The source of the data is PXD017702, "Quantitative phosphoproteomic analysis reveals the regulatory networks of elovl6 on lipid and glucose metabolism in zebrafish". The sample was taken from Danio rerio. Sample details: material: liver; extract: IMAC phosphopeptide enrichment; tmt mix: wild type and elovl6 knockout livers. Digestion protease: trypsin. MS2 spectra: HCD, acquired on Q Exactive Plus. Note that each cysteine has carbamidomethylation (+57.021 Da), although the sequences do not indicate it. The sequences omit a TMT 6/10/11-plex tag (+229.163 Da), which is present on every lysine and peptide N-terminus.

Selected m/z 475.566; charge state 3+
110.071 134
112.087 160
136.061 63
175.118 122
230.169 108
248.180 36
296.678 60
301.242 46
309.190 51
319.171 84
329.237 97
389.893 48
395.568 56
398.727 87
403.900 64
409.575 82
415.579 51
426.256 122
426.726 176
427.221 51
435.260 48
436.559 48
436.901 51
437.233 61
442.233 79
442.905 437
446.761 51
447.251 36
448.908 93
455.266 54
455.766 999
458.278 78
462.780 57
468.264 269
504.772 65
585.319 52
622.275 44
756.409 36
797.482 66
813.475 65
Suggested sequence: RHS(ph)LSTDGSR (high, 90%)
Modified residues: phosphorylation on S3; Calculated monoisotopic mass: 1423.6772 Da; Intensity explained: 28%; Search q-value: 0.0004; Source protein: A-kinase anchor protein 13 isoform X1 (LOC108190639, A0AC58G3A1); Precursor neutral mass: 1423.676 Da; Residues whose order the peaks leave open: R1-L4, S5-D7, G8-S9
Assignments:
m/z 110.071: imm. H
m/z 112.087: imm. R-NH3
m/z 175.118: y1
m/z 230.169: cleaved tag
m/z 296.678: b3-H3PO4++
m/z 319.171: y3
m/z 442.905: p-H3PO4+++
m/z 504.772: b7-H3PO4++
m/z 622.275: y6